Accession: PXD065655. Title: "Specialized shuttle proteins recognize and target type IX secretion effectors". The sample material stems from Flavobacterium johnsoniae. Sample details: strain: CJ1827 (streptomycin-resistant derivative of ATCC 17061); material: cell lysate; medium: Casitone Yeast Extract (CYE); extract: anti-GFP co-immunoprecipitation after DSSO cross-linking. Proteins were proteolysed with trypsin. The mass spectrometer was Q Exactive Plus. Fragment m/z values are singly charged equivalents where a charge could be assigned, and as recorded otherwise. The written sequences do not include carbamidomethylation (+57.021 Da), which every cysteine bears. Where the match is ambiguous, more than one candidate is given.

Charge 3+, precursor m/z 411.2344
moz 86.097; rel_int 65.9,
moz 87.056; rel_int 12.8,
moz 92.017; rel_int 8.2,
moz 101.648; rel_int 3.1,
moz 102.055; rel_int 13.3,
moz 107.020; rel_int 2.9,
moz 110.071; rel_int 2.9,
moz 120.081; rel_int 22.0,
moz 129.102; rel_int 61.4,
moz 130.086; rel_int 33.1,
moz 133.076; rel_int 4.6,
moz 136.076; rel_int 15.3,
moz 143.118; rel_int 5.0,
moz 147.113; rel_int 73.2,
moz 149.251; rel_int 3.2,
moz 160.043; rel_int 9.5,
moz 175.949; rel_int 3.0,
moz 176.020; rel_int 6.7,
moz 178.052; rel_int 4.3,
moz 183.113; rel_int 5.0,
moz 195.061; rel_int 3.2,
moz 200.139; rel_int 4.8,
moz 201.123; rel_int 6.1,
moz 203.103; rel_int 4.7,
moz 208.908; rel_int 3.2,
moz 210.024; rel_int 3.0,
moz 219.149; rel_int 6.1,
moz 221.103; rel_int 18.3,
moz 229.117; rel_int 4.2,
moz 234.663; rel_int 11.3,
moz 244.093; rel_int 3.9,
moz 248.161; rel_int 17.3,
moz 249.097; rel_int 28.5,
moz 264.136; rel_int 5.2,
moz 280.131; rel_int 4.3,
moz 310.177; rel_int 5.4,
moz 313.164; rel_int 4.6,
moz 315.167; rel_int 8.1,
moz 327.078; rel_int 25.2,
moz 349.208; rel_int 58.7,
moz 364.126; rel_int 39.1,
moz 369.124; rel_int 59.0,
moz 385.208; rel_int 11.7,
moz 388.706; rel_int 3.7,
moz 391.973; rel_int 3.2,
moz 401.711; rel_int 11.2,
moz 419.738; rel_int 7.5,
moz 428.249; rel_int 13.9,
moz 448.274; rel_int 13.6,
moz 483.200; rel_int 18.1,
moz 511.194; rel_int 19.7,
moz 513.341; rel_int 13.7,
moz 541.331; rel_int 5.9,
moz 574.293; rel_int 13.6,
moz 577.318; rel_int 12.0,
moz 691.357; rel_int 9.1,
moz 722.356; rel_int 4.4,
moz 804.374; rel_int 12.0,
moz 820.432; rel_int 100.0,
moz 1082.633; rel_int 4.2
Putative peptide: AKDLLNEVTTK
Reliability: 99%
Mods: none
Formula: C53H94N14O19
Calculated monoisotopic mass: 1230.6820 Da
Matched intensity: 44%
Backbone bonds with an ion: 9 of 10
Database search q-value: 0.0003
Protein match: Outer membrane lipoprotein-sorting protein (SAMN05444388_106153, A0A1M5Q2X5)
Taxon: Flavobacterium johnsoniae
Observed mass: 1230.681 Da
Interpreted peaks:
- imm(L/I), 86.097
- imm(N), 87.056
- imm(E), 102.055
- y1-H2O, 129.102
- y1-NH3, 130.086
- y1, 147.113
- b2-NH3, 183.113
- b2, 200.139
- y2, 248.161
- b3, 315.167
- y3, 349.208
- b4, 428.249
- y4, 448.274
- a5, 513.341
- b5, 541.331
- y5, 577.318
- y6, 691.357